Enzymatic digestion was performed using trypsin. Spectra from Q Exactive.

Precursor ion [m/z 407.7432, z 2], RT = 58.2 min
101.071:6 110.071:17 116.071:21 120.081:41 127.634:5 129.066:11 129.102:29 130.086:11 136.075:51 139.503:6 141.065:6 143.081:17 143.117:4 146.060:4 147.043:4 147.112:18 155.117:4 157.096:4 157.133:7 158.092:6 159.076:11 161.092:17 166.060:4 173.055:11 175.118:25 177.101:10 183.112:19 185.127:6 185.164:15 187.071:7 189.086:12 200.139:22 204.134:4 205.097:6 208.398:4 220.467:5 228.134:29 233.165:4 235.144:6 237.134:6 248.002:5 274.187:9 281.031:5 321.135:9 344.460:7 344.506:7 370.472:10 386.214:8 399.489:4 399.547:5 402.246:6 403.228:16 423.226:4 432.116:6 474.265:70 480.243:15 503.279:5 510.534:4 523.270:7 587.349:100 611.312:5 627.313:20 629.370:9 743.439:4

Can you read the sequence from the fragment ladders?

The precursor, m/z 407.7432 with charge state 2+, has neutral mass 813.472 Da.

y ladder (C-terminus first), start = water + proton (19.018):
y1 175.118: +156.100 = R
y2 274.187: +99.069 = V
y3 403.228: +129.041 = E
y4 474.265: +71.037 = A
y5 587.349: +113.084 = L/I
y? 743.439: +156.090 = a gap consistent with R, or G + V
What remains between the final y ion and the whole peptide (MH+)? 71.04 = A

Start at 1.007 (a proton) and follow the b series from the N-terminus:
b? 129.066: +128.059 = a gap consistent with Q, or A + G
b? 228.134: +99.068 = V

The complement of y 743.439 lies 57.02 from b 129.066: G

The matching sequence is AGVLAEVR, which has a calculated mass of 813.471 Da. The masses do not tell L from I, so that choice is not read from the ladders.

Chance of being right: 99%
Interpreted peaks: 587.349: y5, 474.265: y4, 228.134: b3, 175.118: y1, 200.139: a3, 403.228: y3, 129.066: b2, 274.187: y2, 101.071: a2, 158.092: y1-NH3, 743.439: y7